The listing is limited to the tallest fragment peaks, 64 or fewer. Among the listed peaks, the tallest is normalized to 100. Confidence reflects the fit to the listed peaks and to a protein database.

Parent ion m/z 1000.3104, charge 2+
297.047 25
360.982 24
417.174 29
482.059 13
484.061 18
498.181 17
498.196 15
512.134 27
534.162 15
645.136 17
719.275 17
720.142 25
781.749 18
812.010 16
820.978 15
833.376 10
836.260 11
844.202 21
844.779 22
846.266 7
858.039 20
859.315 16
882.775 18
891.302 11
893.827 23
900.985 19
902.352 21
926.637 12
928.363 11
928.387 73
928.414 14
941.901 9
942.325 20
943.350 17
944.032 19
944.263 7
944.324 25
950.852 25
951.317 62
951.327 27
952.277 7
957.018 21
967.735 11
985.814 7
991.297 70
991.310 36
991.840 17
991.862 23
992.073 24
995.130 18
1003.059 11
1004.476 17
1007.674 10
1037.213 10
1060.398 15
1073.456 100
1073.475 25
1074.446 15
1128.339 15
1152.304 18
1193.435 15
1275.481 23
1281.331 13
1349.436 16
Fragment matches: 951.32 (precursor-H3PO4^2), 991.31 (precursor-H2O^2), 297.05 (y2-H2O), 719.28 (b6), 1060.40 (b9), 1281.33 (y10), 482.06 (y3)
Candidates, best first:
#1 EDAEHHPDEDVDES[Phospho]ES[Phospho] - tentative, 60%

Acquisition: Taxon: Homo sapiens. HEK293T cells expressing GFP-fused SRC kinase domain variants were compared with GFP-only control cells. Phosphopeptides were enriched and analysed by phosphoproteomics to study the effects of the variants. Experimental condition: strain: HEK293T; material: cell lysate; extract: TiO2 phosphopeptide enrichment. Cleaved with trypsin.